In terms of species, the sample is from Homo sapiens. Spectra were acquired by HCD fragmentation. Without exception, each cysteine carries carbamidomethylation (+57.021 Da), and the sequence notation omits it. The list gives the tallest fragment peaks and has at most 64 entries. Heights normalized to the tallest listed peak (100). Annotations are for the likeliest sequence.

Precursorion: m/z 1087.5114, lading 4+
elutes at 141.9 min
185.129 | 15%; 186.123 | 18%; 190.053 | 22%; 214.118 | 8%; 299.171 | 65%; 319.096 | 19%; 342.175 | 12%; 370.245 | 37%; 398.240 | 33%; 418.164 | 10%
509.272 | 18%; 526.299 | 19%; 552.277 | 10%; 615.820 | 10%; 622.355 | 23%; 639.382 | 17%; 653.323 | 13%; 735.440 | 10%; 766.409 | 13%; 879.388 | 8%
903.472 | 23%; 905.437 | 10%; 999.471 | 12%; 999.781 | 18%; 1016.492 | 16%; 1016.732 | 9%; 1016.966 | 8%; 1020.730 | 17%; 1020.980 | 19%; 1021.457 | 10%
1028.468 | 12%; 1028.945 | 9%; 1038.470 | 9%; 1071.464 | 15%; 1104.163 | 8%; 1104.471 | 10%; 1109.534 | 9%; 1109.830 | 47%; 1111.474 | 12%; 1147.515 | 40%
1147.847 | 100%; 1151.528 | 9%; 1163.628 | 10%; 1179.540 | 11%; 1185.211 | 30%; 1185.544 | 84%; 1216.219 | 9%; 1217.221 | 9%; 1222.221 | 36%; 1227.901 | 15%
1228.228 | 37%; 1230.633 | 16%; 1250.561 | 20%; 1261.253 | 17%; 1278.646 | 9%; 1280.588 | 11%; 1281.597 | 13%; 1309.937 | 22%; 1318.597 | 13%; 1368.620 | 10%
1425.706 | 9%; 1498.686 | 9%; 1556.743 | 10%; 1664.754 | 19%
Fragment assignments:
552.277,y6
653.323,y7 +T
766.409,y8 +L
903.472,y9 +H
1163.628,y11 +FL
1278.646,y12 +D
1425.706,y13 +F
1556.743,y14 +M
1028.468,y18++
1318.597,y24++
879.388,y24+++
1498.686,y28++
999.471,y28+++
1071.464,y30+++ +TD
1109.830,y31+++ +D
1147.515,y32+++ +L
1185.211,y33+++ +L
1227.901,y34+++ +Q
299.171,internal-LAN
342.175,internal-NVQ
398.240,internal-LANV
1147.847,y32+++ M+1
1185.544,y33+++ M+1
1228.228,y34+++ M+1
Ranked matches:
* [Carbamyl]-PKLANVQLLDTDGGFVHSDGAISCHDMFDFLHLTGGGYAK	90%
Intensity explained: 52%
Bond coverage: 16 of 39
From protein: Platelet-activating factor acetylhydrolase IB subunit alpha2 (PAFAH1B2, P68402)
Position in protein: 165-204
Protein's organism: Homo sapiens
Precursor neutral mass: 4346.016 Da
Order not fixed by the main ion series: P1-V6, T11-D12, G13-V16, H17-I22, S23-D26, F30-L31, G35-K40